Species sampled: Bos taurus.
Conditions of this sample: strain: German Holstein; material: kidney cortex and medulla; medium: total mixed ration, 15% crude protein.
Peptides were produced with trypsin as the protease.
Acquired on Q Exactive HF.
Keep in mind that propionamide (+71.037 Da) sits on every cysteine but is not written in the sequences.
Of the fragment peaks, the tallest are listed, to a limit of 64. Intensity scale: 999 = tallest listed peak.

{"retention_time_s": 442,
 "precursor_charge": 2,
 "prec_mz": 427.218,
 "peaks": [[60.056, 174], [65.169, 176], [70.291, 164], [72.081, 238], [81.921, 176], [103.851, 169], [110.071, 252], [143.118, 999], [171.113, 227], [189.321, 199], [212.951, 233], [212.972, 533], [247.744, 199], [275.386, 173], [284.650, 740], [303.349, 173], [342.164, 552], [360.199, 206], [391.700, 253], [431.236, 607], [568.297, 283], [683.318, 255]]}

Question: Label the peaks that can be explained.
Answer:
y3	360.199
y4	431.236
y5	568.297
y5++	284.650
y6	683.318
y6++	342.164
y7++	391.700
b2	171.113
a2	143.118
imm V	72.081
imm H	110.071

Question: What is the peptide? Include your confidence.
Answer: AVDHAANR, probability 0.99